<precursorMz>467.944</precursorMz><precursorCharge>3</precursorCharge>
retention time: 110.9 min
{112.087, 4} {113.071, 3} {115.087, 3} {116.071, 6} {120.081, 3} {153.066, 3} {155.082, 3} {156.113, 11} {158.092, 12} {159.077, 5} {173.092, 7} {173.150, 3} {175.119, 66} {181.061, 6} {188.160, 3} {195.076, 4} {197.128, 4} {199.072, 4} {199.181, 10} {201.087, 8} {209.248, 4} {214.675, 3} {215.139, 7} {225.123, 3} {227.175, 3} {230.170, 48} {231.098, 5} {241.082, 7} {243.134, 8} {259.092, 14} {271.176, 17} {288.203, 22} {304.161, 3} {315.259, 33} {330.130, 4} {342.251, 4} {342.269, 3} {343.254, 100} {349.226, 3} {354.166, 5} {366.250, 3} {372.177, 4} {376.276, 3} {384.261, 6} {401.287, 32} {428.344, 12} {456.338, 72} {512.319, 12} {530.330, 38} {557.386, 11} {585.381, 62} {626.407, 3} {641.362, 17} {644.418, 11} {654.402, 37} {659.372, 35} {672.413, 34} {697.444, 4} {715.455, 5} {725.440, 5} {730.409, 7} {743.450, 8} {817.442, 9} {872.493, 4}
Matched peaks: y1 at 175.119; y2 at 288.203; y3 at 401.287; y4 at 530.330; y5 at 659.372; y6 at 730.409; y7 at 817.442; b1 at 343.254; b2 at 456.338; b3 at 585.381; b4 at 672.413; b5 at 743.450; b6 at 872.493; y1-NH3 at 158.092; y2-NH3 at 271.176; y3-NH3 at 384.261; y4-H2O at 512.319; y5-H2O at 641.362; b4-H2O at 654.402; b5-H2O at 725.440; a1 at 315.259; a2 at 428.344; a3 at 557.386; a4 at 644.418; a5 at 715.455; int(SA) at 159.077; int(AE-CO) at 173.092; int(LI-CO) at 199.181; int(AE) at 201.087; int(IE-CO) at 215.139; int(IE-H2O) at 225.123; int(LI) at 227.175; int(EE-CO) at 231.098; int(EE-H2O) at 241.082; int(IE) at 243.134; int(EE) at 259.092; int(AEE) at 330.130; int(EEL-H2O) at 354.166; int(EEL) at 372.177; imm(R-NH3) at 112.087; intact tag at 230.170
Peptide call: [+229.1629]-LIESAEELIR (almost certain, 99%)
Formula: C59[13C]4H109N14[15N]O20
Share of listed intensity explained: 90%
Bond coverage: 9 of 9
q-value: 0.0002
Species: Homo sapiens
Precursor neutral mass: 1400.810 Da

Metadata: Sample origin: Homo sapiens. Human cells were infected with SARS-CoV-2 and their proteome and translatome were profiled at 2, 6, 10 and 24 hours after infection. Samples were multiplexed with TMT labelling, with a bridge channel of control sample, and the pooled multiplex was fractionated by high-pH reversed-phase chromatography. Conditions of this sample: run type: fraction series; material: cells; fraction: 3. Proteolytic enzyme: trypsin. MS/MS on Q Exactive HF, fragmentation by HCD.